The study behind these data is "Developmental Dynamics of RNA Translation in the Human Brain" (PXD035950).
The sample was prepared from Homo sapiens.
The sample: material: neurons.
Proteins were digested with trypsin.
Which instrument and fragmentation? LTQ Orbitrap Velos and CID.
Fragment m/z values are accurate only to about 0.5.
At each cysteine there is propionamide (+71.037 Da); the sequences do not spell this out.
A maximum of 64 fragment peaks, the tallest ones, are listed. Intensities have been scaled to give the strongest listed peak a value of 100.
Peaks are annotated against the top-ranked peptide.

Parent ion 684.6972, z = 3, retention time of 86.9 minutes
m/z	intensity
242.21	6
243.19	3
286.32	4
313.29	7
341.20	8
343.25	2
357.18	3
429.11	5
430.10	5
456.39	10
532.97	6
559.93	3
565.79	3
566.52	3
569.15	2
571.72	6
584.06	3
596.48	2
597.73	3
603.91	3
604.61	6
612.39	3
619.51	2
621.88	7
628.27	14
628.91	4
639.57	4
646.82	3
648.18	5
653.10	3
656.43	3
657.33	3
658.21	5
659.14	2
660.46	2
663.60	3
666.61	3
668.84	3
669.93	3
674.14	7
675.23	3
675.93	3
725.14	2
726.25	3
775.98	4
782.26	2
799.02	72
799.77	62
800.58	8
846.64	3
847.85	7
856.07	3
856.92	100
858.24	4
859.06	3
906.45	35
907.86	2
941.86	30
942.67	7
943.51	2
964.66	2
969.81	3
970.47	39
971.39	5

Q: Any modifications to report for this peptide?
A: Modifications to report: none.

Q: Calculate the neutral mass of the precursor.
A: First m/z − 1.00728, then × 3: 2051.070 Da.

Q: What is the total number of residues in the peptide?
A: Its length is 18 residues.

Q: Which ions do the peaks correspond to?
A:
- b3, 242.21
- b4, 341.20
- b5, 456.39
- y16^3, 628.27
- y13^2, 799.02
- y7, 846.64
- y14^2, 856.92
- y15^2, 906.45
- y16^2, 941.86
- y17^2, 970.47

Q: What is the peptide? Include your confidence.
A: LGAVDPQLQHFIEVETQK
Confidence: high, 99%

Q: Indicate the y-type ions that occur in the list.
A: y7, y13, y14, y15, y16 and y17.